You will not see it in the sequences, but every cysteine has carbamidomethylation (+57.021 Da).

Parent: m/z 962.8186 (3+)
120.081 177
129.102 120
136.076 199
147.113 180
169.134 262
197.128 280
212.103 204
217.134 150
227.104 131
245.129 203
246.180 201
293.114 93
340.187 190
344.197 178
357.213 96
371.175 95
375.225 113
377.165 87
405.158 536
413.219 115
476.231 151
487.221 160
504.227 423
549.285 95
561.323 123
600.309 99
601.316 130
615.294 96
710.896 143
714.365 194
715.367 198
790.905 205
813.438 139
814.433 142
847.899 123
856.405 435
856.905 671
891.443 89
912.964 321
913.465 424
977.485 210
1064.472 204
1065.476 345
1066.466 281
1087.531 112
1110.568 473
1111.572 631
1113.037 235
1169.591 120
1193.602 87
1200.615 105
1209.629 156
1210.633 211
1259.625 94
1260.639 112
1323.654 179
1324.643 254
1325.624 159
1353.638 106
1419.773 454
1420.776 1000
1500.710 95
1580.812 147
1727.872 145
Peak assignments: 147.113 y1 +K, 977.485 y8, 1113.037 y20++, 1169.591 y21++ +L, 129.102 y1-H2O, 357.213 y3-NH3, 615.294 y5-NH3, 715.367 y6-H2O, 1259.625 y11-NH3, 120.081 imm. F, 136.076 imm. Y, 1260.639 y11-NH3 13C
Sequence: AYGSVALGGPFNLTDFNGKPFTEENLK (prob. 0.60)

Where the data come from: The proteins had been digested by trypsin. Peptides were fragmented with HCD.